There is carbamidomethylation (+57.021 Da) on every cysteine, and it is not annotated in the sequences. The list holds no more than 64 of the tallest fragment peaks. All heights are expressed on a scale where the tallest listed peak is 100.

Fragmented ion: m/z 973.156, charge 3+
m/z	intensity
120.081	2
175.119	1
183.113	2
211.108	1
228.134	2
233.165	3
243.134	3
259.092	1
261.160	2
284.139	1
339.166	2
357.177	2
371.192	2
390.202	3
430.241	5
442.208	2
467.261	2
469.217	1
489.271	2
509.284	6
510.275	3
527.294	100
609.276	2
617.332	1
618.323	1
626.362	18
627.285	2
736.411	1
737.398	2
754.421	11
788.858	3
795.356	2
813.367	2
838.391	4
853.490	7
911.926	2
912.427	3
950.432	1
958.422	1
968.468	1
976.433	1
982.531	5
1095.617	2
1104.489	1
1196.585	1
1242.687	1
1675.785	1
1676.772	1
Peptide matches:
1) GTPWGQWYQTLEEVFIEVQVPPGTR (confident, 99%)
Modified residues: none; Chemical formula: C136H197N33O39; Theoretical neutral mass: 2916.4446 Da; Share of listed intensity explained: 87%; Bond coverage: 14 of 24; Observed mass: 2916.446 Da; Residues whose order the peaks leave open: G1-W4, G5-Q6, T10-V14, P22-T24
Assignments: 120.08 immonium F; 175.12 y_1; 228.13 a_3; 233.17 int FI-CO; 243.13 int LE; 259.09 int EE; 261.16 int FI; 284.14 int PW; 339.17 int EVQ-H2O; 357.18 int EVQ; 390.20 int FIE; 430.24 y_4; 442.21 b_4; 469.22 int PWGQ; 489.27 int EVFI; 509.28 y_5-H2O; 527.29 y_5; 609.28 b_6-H2O; 626.36 y_6; 627.29 b_6; 736.41 y_7-H2O; 737.40 y_7-NH3; 754.42 y_7; 795.36 b_7-H2O; 813.37 b_7; 853.49 y_8; 958.42 b_8-H2O; 976.43 b_8; 982.53 y_9; 1095.62 y_10; 1104.49 b_9; 1242.69 y_11; 1675.79 b_14

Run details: The biological source of the sample is Homo sapiens. Precursor fragmentation: HCD.